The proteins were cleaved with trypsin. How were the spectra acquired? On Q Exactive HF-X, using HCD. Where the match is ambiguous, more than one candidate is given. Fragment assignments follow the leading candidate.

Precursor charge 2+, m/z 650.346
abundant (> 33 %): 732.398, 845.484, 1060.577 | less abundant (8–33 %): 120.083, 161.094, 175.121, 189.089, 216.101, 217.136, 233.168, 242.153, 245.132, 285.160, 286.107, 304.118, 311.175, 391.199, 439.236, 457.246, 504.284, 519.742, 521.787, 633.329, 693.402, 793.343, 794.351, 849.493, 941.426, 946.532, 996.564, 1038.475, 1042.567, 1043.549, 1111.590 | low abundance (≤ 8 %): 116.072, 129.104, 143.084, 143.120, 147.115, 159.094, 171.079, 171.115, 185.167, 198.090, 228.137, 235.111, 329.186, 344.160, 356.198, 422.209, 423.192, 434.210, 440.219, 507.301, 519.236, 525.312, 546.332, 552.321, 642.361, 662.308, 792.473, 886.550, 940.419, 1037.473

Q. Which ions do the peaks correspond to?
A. 147.115 y1, 546.332 y5, 693.402 y6, 792.473 y7, 849.493 y8, 996.564 y9, 1111.590 y10, 189.089 b2, 304.118 b3, 129.104 y1-H2O, 171.079 b2-H2O, 286.107 b3-H2O, 161.094 a2, 434.210 internal FTNA, 120.083 imm. F

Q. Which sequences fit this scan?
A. TSDFGVFTNAIK
Confidence: strong
Alternative assignments: nothing close